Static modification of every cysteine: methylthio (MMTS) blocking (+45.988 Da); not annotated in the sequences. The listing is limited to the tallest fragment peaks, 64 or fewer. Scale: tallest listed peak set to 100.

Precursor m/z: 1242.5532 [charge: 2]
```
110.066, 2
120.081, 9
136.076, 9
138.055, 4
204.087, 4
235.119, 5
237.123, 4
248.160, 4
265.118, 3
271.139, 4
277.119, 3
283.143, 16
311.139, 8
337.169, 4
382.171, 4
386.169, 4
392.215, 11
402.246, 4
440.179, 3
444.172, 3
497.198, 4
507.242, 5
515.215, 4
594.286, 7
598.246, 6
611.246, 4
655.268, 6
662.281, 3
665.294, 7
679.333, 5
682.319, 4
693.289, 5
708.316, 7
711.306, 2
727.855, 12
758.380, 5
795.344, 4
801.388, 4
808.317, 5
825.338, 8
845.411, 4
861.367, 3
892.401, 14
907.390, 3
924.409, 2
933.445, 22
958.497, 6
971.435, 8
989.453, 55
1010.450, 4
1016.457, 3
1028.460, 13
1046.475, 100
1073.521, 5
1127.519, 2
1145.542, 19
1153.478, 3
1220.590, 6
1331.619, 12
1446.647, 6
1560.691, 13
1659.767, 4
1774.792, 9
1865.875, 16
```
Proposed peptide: YFENGVDVNDWVGPPSNSDGSTK, 99%
Calculated monoisotopic mass: 2483.0877 Da
Mass error: +1.7 ppm
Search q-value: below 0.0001
Measured neutral mass: 2483.092 Da
Fragment matches: [(120.08, "F immonium"), (136.08, "Y immonium"), (248.16, "y2"), (271.14, "internal NGV"), (277.12, "internal FE"), (283.14, "a2"), (311.14, "b2"), (386.17, "internal NGVD"), (392.22, "y4"), (440.18, "b3"), (444.17, "internal DVND"), (507.24, "y5"), (598.25, "internal PPSNSD"), (611.25, "b5"), (693.29, "b6-17"), (708.32, "y7"), (795.34, "y8"), (808.32, "b7-17"), (825.34, "b7"), (892.40, "y9"), (907.39, "b8-17"), (924.41, "b8"), (971.44, "y10-18"), (989.45, "y10"), (1028.46, "y11-18"), (1046.48, "y11"), (1145.54, "y12"), (1153.48, "b10"), (1331.62, "y13"), (1446.65, "y14"), (1560.69, "y15"), (1659.77, "y16"), (1774.79, "y17")]

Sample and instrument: organism=Gallus gallus. Recorded for this sample: strain: specific-pathogen-free White Leghorn; material: spleen; time: 4 days post-infection. Digestion enzyme: trypsin. Acquisition was done on Q Exactive.